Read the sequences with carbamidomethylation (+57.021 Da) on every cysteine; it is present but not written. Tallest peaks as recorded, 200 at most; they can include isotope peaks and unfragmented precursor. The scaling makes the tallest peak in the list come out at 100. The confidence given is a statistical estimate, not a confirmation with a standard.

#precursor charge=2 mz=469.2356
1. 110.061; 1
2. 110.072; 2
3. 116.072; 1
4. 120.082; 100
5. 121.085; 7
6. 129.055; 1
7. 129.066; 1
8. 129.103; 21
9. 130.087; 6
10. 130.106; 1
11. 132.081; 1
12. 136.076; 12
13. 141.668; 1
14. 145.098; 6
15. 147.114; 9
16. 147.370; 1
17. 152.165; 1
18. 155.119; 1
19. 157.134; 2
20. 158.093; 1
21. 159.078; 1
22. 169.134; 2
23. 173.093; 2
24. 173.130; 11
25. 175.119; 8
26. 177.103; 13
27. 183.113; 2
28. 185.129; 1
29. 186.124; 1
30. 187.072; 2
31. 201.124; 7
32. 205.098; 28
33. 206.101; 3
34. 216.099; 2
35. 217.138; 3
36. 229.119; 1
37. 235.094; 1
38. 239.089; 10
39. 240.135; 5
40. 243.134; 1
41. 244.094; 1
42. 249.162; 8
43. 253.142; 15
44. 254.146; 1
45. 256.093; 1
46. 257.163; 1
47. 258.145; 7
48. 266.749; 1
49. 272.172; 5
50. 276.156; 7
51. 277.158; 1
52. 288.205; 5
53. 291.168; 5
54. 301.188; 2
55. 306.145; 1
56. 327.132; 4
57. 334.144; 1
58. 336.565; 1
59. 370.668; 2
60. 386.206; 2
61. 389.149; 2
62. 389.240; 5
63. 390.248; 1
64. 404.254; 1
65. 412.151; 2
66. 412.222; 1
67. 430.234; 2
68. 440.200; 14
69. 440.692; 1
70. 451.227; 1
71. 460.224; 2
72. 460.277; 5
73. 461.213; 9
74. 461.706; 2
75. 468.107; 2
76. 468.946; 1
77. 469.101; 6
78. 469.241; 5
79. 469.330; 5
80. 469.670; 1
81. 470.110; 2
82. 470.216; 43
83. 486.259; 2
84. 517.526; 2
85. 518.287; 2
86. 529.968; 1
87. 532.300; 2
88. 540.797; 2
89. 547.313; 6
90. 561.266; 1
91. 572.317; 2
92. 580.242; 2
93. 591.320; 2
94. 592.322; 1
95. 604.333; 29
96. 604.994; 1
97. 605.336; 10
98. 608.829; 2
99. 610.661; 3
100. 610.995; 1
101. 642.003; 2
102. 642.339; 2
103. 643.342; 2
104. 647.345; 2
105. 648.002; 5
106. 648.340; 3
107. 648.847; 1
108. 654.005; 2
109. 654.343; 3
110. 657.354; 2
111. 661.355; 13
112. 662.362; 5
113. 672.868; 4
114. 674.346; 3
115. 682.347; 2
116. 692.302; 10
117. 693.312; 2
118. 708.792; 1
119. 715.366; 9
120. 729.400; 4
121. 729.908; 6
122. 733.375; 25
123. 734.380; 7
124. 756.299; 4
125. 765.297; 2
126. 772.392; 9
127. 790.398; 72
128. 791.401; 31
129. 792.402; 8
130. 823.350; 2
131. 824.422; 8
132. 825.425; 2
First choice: FGEGSALEK
Certainty: 99%
Runners-up: nothing close
Elemental formula: C41H64N10O15; Calculated mass: 936.4553 Da; Precursor mass error: +1.5 ppm; Share of listed intensity explained: 55%; Bonds covered: 8 of 8; Observed mass: 936.457 Da; Residues whose order the peaks leave open: none
Identified fragments:
* 147.11 = y1
* 276.16 = y2
* 389.24 = y3
* 460.28 = y4
* 547.31 = y5
* 604.33 = y6
* 733.38 = y7
* 790.40 = y8
* 205.10 = b2
* 334.14 = b3
* 129.10 = y1-H2O
* 130.09 = y1-NH3
* 258.15 = y2-H2O
* 715.37 = y7-H2O
* 772.39 = y8-H2O
* 177.10 = a2
* 306.15 = a3
* 157.13 = internal AL-CO
* 159.08 = internal SA
* 185.13 = internal AL
* 187.07 = internal GE
* 216.10 = internal GSA
* 243.13 = internal LE
* 244.09 = internal GEG
* 120.08 = imm(F)
* 121.09 = imm(F) M+1
* 130.11 = y1-H2O M+1
* 206.10 = b2 M+1
* 277.16 = y2 M+1
* 605.34 = y6 M+1
* 734.38 = y7 M+1
* 791.40 = y8 M+1
* 792.40 = y8 M+2

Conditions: The biological material was derived from Homo sapiens. Fragmentation was done with HCD.